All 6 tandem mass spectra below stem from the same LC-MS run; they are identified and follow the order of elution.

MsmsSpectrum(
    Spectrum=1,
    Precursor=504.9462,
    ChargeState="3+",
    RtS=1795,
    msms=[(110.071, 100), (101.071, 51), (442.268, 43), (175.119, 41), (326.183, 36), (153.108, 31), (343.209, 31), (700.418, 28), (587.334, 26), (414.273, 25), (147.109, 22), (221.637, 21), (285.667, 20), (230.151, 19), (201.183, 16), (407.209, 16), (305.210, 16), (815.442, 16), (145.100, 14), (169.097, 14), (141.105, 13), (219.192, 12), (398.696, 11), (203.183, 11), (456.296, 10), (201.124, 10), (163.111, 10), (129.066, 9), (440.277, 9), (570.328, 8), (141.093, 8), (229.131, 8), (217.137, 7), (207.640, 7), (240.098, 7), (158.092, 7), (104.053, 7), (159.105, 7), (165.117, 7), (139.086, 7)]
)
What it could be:
#1 [iTRAQ8plex]-HEQNIQQRR (90%)
Explained intensity: 51% | Order not shown by the fragments: E2-N4, Q6-R8
Fragment annotation: y1 at 175.119, y4 at 587.334, y5 at 700.418, b1 at 442.268, b1 2+ at 221.637, b4 2+ at 407.209, y1-NH3 at 158.092, b4-NH3 2+ at 398.696, a1 at 414.273, imm. Q at 101.071, imm. H at 110.071, tag ion at 305.210

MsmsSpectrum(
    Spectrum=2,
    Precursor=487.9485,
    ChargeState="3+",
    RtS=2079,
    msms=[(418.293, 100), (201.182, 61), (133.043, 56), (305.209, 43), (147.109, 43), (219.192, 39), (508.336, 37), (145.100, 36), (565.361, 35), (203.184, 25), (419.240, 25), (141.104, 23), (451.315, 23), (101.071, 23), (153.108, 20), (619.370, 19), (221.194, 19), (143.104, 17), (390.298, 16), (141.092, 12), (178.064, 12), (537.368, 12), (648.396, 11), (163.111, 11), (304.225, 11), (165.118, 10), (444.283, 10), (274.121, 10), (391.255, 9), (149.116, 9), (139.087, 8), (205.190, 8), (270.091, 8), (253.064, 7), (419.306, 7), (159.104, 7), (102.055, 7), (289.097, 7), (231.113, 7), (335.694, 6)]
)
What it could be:
#1 [iTRAQ8plex]-IFTC[Carbamidomethyl]QGK[iTRAQ8plex] (95%)
Explained intensity: 39% | Order not shown by the fragments: T3-Q5
Fragment annotation: y1 at 451.315, y2 at 508.336, b1 at 418.293, b2 at 565.361, y3-NH3 at 619.370, b3-H2O at 648.396, a1 at 390.298, a2 at 537.368, imm. Q at 101.071, imm. C(cam) at 133.043

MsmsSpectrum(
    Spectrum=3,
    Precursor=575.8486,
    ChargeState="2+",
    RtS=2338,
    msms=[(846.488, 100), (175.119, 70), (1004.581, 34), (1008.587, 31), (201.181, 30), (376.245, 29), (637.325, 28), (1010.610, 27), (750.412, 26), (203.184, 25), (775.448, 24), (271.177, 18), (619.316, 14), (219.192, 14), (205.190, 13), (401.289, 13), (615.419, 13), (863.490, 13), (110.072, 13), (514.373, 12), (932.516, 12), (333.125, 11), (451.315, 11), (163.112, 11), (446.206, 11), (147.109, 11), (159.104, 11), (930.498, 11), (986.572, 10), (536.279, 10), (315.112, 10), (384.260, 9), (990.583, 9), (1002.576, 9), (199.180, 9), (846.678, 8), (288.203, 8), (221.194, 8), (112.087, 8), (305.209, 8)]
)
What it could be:
#1 [iTRAQ8plex]-AC[Carbamidomethyl]TILLR (95%)
Explained intensity: 40% | Order not shown by the fragments: none
Fragment annotation: y1 at 175.119, y2 at 288.203, y3 at 401.289, y4 at 514.373, y5 at 615.419, y6 at 775.448, b1 at 376.245, b2 at 536.279, b3 at 637.325, b4 at 750.412, b5 at 863.490, y2-NH3 at 271.177, y3-NH3 at 384.260, b3-H2O at 619.316, imm. R-NH3 at 112.087

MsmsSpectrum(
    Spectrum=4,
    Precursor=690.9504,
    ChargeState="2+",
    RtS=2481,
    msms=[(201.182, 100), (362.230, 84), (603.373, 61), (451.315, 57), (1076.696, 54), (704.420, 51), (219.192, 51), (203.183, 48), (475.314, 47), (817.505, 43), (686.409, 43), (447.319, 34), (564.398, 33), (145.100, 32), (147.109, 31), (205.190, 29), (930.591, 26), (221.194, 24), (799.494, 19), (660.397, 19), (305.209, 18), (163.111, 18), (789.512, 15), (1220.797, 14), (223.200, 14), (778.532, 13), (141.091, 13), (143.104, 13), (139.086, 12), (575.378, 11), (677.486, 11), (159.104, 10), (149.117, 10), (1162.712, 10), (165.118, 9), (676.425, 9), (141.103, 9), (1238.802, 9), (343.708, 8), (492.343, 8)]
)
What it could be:
#1 [iTRAQ8plex]-GLQTILK[iTRAQ8plex] (99%)
Explained intensity: 51% | Order not shown by the fragments: none
Fragment annotation: y1 at 451.315, y2 at 564.398, y3 at 677.486, y4 at 778.532, b1 at 362.230, b2 at 475.314, b3 at 603.373, b4 at 704.420, b5 at 817.505, b6 at 930.591, b4-H2O at 686.409, b5-H2O at 799.494, a2 at 447.319, a3 at 575.378, a4 at 676.425, a5 at 789.512, tag ion at 305.209

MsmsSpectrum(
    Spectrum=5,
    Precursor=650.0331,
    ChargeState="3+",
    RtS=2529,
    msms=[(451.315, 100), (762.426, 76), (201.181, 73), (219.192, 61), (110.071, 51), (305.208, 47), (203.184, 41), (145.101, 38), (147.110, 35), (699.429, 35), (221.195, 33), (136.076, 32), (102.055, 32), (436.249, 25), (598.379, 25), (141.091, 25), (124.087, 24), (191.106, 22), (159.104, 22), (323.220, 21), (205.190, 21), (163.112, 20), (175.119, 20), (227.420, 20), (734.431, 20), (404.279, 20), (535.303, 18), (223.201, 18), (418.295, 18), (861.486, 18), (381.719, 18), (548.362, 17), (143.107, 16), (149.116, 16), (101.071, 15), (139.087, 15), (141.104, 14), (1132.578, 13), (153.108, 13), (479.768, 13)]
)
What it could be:
#1 [iTRAQ8plex]-TENLVDSSVTFK[iTRAQ8plex] (99%)
Explained intensity: 33% | Taxon: Capra hircus | Order not shown by the fragments: T1-E2, N3-L4, D6-V9
Fragment annotation: y1 at 451.315, y2 at 598.379, y3 at 699.429, b2 at 535.303, b4 at 762.426, b5 at 861.486, b8-H2O at 1132.578, a4 at 734.431, imm. E at 102.055, tag ion at 305.208

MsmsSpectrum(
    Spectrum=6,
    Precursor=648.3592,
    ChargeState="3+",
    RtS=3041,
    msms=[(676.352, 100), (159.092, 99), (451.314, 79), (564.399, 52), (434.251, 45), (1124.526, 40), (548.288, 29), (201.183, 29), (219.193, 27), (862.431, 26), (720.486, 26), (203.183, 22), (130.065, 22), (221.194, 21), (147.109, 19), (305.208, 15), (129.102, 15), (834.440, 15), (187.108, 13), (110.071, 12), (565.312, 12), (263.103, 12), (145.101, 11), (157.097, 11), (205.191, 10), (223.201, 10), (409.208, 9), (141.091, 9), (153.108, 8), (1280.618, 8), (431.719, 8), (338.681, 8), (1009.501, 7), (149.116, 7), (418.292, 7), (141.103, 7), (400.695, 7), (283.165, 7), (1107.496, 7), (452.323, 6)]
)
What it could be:
#1 [iTRAQ8plex]-ENQWFDVGVIK[iTRAQ8plex] (90%)
Explained intensity: 67% | Taxon: Capra hircus | Order not shown by the fragments: none
Fragment annotation: y1 at 451.314, y2 at 564.399, y4 at 720.486, b1 at 434.251, b2 at 548.288, b3 at 676.352, b4 at 862.431, b5 at 1009.501, b6 at 1124.526, b8 at 1280.618, b6-NH3 at 1107.496, a4 at 834.440, internal-VG-CO at 129.102, internal-VG at 157.097, internal-FD at 263.103, imm. W at 159.092, tag ion at 305.208

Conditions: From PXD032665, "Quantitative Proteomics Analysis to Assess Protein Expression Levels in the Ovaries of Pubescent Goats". The sample comes from Capra hircus. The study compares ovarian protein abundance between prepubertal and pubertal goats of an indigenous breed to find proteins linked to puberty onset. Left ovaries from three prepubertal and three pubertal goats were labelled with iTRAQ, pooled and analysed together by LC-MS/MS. Sample details: strain: Anhui white goat; material: ovary; itraq mix: prepubertal and pubertal ovaries. Protease for the digest: trypsin. Run on Q Exactive HF.